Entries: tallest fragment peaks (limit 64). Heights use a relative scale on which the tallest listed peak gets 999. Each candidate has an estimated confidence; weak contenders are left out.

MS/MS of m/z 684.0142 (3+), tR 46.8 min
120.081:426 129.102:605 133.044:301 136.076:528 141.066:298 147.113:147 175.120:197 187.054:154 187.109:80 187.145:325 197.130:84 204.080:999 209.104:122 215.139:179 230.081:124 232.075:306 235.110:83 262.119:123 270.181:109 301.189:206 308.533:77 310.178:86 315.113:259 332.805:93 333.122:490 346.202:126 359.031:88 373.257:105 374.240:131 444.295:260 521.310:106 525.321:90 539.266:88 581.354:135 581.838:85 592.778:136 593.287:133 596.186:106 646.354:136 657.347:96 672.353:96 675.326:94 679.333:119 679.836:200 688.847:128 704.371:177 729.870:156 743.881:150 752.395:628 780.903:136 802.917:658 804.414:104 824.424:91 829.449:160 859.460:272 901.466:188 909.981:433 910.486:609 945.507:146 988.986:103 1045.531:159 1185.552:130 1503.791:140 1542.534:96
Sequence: C[Carbamidomethyl]ATITPDEKRVEEFNLK
Estimated probability: 99%
Close rivals: none
Modified residues: carbamidomethylation on C1 | Elemental formula: C88H144N24O30S | Mass error: +0.3 ppm | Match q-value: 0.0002 | Order not shown by the fragments: P6-D7, K9-E13, N15-L16
Marked peaks: 147.113 [y(1)] | 374.240 [y(3)] | 521.310 [y(4)] | 581.838 [y(9)^2+] | 646.354 [y(10)^2+] | 1503.791 [y(12)] | 752.395 [y(12)^2+] | 802.917 [y(13)^2+] | 859.460 [y(14)^2+] | 909.981 [y(15)^2+] | 945.507 [y(16)^2+] | 232.075 [b(2)] | 333.122 [b(3)] | 129.102 [y(1)-H2O] | 743.881 [y(12)-NH3^2+] | 901.466 [y(15)-NH3^2+] | 315.113 [b(3)-H2O] | 133.044 [a(1)] | 204.080 [a(2)] | 187.145 [int. TI-CO] | 197.130 [int. TI-H2O] | 215.139 [int. TI] | 262.119 [int. FN] | 120.081 [F immonium] | 910.486 [y(15)^2+ 13C]

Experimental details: The enzyme used for digestion was trypsin. Run on Q Exactive HF.